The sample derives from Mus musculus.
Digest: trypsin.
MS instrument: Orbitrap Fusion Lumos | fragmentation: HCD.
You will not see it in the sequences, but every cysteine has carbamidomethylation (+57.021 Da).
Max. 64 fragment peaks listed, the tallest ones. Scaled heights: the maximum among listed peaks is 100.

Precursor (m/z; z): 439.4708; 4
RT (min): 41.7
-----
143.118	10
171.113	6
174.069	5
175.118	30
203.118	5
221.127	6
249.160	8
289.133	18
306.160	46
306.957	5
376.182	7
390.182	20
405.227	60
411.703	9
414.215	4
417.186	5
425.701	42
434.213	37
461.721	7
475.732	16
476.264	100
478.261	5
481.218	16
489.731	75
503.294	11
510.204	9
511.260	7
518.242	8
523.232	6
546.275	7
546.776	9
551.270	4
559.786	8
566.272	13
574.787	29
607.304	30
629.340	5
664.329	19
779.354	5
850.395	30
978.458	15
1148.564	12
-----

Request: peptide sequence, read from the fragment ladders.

The precursor appears at m/z 439.4708 with charge 4+; its neutral mass is 1753.854 Da.

Starting from water plus a proton (19.018), the y series reads from the C-terminus:
y1 175.118: +156.100 = R
y2 306.160: +131.042 = M
y3 405.227: +99.067 = V
y4 476.264: +71.037 = A
y5 607.304: +131.040 = M
y6 664.329: +57.025 = G
MH+ minus the last y ion: 1090.53 = residues left unassigned

For the b series, read from the N-terminus and start from a proton (1.007):
b 414.215: +413.208 = residues left unassigned
b 551.270: +137.055 = H
b 779.354: +228.084 = a gap that may be M + P, or N + N (this step gives no order)
b 850.395: +71.041 = A
b 978.458: +128.063 = Q
b 1148.564: +170.106 = a gap that may be A + V, or G + L/I (this step gives no order)

b 978.458 plus y 664.329 differs from the neutral mass plus two protons by 113.08 = L/I

Combined: {413.208}H{228.084}AQLGMAVMR. These steps give only the mass of each gap. Mass does not tell L from I, so L stands for either.

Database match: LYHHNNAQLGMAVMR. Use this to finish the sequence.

The gap of 413.208 is LYH, calculated 413.206.
The gap of 228.084 is NN, calculated 228.086.
Total: 1753.850 Da calculated, 1753.854 Da from the precursor.

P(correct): 99%
Peak labels:
m/z 143.12: int LG-CO
m/z 171.11: int LG
m/z 175.12: y1
m/z 203.12: y3^2
m/z 249.16: a2
m/z 289.13: y2-NH3
m/z 306.16: y2
m/z 390.18: b6^2
m/z 405.23: y3
m/z 414.22: b3
m/z 417.19: b7-NH3^2
m/z 425.70: b7^2
m/z 476.26: y4
m/z 481.22: b8-NH3^2
m/z 489.73: b8^2
m/z 546.28: b9^2
m/z 546.78: b9^2 13C
m/z 551.27: b4
m/z 566.27: b10-NH3^2
m/z 574.79: b10^2
m/z 607.30: y5
m/z 664.33: y6
m/z 779.35: b6
m/z 850.40: b7
m/z 978.46: b8
m/z 1148.56: b10